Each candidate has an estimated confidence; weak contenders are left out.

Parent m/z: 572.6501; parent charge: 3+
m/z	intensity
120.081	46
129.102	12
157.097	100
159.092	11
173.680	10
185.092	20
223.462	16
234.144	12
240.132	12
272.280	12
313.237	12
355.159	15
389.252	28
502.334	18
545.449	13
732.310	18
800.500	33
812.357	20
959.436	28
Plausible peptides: {"PAAVDYDAIANILTLR": "90%"}
Modified residues: none | Molecular formula: C77H126N20O24 | Calculated mass: 1714.9254 Da | Matched intensity: 25% | Backbone bonds with an ion: 5 of 15 | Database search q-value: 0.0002 | Protein match: Putative asparagine synthase (asnB, A0A060HHQ4) | Organism: Nitrososphaera viennensis | Neutral mass: 1714.928 Da | Residues the ladder does not order: P1-A3, V4-D7, A8-I9, A10-I12, T14-R16
Assignments: 389.25 y3 +TLR; 502.33 y4 +L; 800.50 y7 +ANI; 240.13 b3 +PAA; 732.31 b7

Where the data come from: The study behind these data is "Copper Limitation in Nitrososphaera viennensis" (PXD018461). The sample is from Nitrososphaera viennensis EN76. Conditions of this sample: strain: EN76; material: cells; treatment: copper limitation (TETA chelator); time: 13 days; extract: TRIzol protein extract. Protein cleavage by trypsin. Instrument used: Q Exactive Plus. Multiply charged fragments may be listed at their singly charged m/z, since the data were charge-deconvoluted.